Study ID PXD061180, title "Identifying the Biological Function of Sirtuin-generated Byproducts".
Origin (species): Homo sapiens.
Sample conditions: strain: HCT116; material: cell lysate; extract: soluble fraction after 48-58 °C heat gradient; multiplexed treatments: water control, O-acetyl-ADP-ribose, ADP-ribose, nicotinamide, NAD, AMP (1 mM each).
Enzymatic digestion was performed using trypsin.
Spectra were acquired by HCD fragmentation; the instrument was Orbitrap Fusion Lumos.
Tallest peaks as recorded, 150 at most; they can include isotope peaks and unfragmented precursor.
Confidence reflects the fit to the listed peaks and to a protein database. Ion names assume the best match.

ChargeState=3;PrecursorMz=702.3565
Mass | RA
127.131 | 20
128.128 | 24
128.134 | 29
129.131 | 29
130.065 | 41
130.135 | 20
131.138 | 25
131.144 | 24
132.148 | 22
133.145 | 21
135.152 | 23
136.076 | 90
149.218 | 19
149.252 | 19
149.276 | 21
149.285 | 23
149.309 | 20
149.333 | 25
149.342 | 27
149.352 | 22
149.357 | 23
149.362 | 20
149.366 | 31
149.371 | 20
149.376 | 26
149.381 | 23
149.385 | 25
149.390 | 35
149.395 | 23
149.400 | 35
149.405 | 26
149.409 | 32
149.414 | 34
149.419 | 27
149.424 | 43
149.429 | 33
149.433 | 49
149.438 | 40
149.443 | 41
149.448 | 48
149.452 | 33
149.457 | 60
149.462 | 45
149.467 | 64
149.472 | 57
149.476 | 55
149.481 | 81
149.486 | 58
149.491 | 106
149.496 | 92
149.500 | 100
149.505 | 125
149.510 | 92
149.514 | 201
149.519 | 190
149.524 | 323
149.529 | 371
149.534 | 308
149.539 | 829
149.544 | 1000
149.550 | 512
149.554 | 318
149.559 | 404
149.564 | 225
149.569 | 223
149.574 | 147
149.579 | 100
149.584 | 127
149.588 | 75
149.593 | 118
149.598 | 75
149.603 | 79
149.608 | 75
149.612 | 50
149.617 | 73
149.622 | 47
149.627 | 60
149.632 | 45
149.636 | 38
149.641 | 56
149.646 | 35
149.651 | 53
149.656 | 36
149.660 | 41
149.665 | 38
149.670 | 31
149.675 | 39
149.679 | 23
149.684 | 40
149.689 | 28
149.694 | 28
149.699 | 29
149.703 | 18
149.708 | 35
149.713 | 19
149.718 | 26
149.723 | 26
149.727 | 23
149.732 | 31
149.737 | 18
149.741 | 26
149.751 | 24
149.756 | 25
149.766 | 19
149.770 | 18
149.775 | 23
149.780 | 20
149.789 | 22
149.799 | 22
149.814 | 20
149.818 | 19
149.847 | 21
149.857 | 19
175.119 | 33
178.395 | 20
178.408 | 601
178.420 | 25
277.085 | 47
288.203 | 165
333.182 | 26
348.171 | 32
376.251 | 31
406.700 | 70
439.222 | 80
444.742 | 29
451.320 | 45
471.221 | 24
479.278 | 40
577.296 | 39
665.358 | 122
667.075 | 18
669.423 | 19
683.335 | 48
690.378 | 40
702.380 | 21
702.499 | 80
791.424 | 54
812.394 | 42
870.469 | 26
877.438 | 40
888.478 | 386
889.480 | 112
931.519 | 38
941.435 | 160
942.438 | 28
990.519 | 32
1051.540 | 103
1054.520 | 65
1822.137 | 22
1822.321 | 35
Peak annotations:
| m/z | ion |
|---|---|
| 175.12 | y1 |
| 288.20 | y2 |
| 577.30 | y5 |
| 690.38 | y6 |
| 791.42 | y7 |
| 888.48 | y8 |
| 444.74 | y8^2+ |
| 1051.54 | y9 |
| 479.28 | b2 |
| 665.36 | b3 |
| 812.39 | b4 |
| 941.44 | b5 |
| 1054.52 | b6 |
| 870.47 | y8-H2O |
| 877.44 | b5-CH4SO |
| 990.52 | b6-CH4SO |
| 136.08 | Imm-Y |
| 127.13 | reporter |
| 128.13 | reporter |
| 128.13 | reporter |
| 129.13 | reporter |
| 130.14 | reporter |
| 131.14 | reporter |
| 131.14 | reporter |
| 132.15 | reporter |
| 133.15 | reporter |
| 135.15 | reporter |
| 889.48 | y8 13C |
| 942.44 | b5 13C |
ID: [TMTpro]-SSWM[Oxidation]ELYPTISSDIR - probable
PTMs: a TMTpro tag on the N-terminus and oxidation on M4
Chemical formula: C87[13C]7H146N20[15N]2O30S
Mass error: +0.2 ppm
From protein: Pre-mRNA-processing factor 40 homolog A (PRPF40A, O75400)
Protein positions: 631-645
Termini: one end was not made by the enzyme
Order not shown by the fragments: S1-S2, S11-D13